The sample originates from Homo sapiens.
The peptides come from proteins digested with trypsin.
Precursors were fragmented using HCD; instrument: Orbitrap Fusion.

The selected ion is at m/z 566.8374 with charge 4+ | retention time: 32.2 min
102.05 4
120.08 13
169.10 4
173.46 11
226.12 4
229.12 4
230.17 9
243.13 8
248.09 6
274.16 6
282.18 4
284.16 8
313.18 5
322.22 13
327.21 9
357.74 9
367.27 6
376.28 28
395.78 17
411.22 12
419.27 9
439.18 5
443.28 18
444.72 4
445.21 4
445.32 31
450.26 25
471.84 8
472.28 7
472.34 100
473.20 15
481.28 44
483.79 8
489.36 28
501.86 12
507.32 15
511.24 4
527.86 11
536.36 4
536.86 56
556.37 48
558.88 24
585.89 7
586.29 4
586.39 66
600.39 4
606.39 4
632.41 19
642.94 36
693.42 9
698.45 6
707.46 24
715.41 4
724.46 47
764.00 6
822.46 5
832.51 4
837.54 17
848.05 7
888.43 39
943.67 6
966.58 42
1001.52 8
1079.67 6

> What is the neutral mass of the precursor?
It comes to 2263.320 Da, via (m/z − 1.00728) × 4.

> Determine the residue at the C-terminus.
The residue is lysine (K).

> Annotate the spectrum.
[(376.28, "y1 +K[TMT6plex]"), (367.27, "y2(2+) +K[TMT6plex]"), (395.78, "y3(2+) +G"), (445.32, "y4(2+) +V"), (501.86, "y5(2+) +L"), (558.88, "y6(2+) +N"), (632.41, "y7(2+) +F"), (450.26, "b2 +[TMT6plex]-GY"), (888.43, "b6"), (1001.52, "b7 +I"), (439.18, "int. PPED"), (102.05, "imm. E"), (120.08, "imm. F"), (230.17, "tag ion")]

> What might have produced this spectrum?
[TMT6plex]-GYPPEDIFNLVGK[TMT6plex]K[TMT6plex] [0.99]

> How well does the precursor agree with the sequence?
The calculated m/z equals 566.8369; accordingly, the error equals +0.9 ppm.